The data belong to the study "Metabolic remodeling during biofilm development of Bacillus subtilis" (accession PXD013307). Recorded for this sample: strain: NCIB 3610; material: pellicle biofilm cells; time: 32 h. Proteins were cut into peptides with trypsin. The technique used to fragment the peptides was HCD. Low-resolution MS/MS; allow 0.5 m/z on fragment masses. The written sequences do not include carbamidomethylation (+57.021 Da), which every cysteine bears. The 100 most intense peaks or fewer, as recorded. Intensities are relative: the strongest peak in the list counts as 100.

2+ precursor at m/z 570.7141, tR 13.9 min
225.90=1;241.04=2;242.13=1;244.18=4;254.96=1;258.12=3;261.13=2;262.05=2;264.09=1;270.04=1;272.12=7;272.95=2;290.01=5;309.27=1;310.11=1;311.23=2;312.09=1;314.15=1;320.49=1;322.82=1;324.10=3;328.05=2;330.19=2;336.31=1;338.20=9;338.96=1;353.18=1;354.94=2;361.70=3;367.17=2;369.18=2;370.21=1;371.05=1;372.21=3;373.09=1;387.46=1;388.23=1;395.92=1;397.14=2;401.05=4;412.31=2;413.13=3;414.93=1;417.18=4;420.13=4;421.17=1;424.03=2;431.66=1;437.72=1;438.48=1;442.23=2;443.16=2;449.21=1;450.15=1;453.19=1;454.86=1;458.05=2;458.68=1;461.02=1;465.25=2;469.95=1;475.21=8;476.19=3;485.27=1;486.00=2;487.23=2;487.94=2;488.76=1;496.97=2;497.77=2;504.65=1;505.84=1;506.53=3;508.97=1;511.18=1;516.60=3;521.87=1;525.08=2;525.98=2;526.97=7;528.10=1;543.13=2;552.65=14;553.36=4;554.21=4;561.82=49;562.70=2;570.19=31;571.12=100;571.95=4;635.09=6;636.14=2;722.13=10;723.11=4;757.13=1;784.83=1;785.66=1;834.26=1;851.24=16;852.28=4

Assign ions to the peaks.
- y2, 338.20
- y3, 475.21
- y4, 635.09
- y5, 722.13
- y6, 851.24
- b2, 290.01
- y6-H2O++, 417.18
- b2-H2O, 272.12
- b3-H2O, 401.05
- precursor-H2O++, 561.82
- y3 13C, 476.19
- y4 13C, 636.14
- y5 13C, 723.11
- y6 13C, 852.28

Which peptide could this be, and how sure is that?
{"ECESCHYR": "almost certain"}

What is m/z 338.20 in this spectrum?
m/z 338.20 is due to y2, that is, the last 2 residues (YR), charge 1+.

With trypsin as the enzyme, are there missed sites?
There are none.